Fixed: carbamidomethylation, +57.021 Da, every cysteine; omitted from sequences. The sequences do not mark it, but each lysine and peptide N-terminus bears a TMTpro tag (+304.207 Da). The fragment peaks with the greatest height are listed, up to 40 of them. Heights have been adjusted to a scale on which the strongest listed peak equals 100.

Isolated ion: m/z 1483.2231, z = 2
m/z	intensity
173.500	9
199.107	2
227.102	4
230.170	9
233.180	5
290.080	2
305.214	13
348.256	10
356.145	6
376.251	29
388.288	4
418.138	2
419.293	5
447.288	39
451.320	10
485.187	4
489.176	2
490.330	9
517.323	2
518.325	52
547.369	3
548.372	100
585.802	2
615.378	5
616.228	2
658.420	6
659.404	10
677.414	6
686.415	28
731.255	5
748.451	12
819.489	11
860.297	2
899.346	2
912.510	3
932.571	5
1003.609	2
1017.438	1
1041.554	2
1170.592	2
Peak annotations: 451.320 -> y1; 548.372 -> y2; 677.414 -> y3; 748.451 -> y4; 819.489 -> y5; 932.571 -> y6; 1003.609 -> y7; 376.251 -> b1; 447.288 -> b2; 518.325 -> b3; 615.378 -> b4; 686.415 -> b5; 912.510 -> b7; 1041.554 -> b8; 1170.592 -> b9; 659.404 -> y3-H2O; 348.256 -> a1; 419.293 -> a2; 490.330 -> a3; 658.420 -> a5; 199.107 -> internal PE-CO; 227.102 -> internal PE; 290.080 -> internal EC; 356.145 -> internal PEE; 418.138 -> internal CEQ; 485.187 -> internal PEEE; 489.176 -> internal CEQA; 616.228 -> internal PEEEM; 731.255 -> internal PEEEMD; 305.214 -> cleaved tag
Candidate peptides:
1) AAAPAPEEEMDECEQALAAEPK (confident)
Modifications: only the fixed ones
Calculated monoisotopic mass: 2964.4342 Da
Precursor mass error: -0.9 ppm
Intensity explained: 91%

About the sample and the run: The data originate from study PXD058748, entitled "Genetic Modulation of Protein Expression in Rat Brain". Source species: Rattus norvegicus. Experimental condition: material: whole brain. Peptides were generated by digestion with trypsin. Acquisition details: instrument Orbitrap Fusion, fragmentation HCD.